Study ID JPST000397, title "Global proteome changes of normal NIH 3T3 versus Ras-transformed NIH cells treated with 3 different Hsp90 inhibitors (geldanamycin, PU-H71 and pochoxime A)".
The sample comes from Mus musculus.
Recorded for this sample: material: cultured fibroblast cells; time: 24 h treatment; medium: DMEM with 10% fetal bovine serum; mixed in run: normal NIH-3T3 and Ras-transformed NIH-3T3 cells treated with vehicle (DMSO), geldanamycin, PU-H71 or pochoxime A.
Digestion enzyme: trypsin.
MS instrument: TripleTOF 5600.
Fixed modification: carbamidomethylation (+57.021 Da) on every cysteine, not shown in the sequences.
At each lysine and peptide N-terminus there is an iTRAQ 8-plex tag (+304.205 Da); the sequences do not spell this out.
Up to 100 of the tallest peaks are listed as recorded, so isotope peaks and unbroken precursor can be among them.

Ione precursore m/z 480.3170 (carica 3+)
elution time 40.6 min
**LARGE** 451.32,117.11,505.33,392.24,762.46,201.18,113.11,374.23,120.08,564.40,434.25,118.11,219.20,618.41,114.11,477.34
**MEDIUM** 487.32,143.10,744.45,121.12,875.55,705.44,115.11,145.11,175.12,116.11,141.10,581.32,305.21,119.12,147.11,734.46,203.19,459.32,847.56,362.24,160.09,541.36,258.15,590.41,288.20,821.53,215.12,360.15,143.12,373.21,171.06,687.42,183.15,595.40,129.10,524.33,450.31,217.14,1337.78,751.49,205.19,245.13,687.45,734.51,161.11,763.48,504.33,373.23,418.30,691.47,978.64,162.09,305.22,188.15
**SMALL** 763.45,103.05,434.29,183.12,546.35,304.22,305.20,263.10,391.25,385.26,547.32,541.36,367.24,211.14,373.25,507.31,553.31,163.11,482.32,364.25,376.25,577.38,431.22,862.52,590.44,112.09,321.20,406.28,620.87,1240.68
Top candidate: SLLSGLLK [50%]; SILSGIIK [50%]
Precursor neutral mass: 1437.929 Da
Matched peaks, taking the likeliest candidate: 113.11 tag reporter; 114.11 tag reporter; 115.11 tag reporter; 116.11 tag reporter; 117.11 tag reporter; 118.11 tag reporter; 119.12 tag reporter; 121.12 tag reporter; 258.15 LSG internal; 305.21 whole tag; 364.25 a1; 392.24 b1; 434.29 y1-17; 451.32 y1; 477.34 a2; 487.32 b2-18; 505.33 b2; 564.40 y2; 590.41 a3; 618.41 b3; 705.44 b4; 744.45 b5-18; 762.46 b5; 821.53 y5; 875.55 b6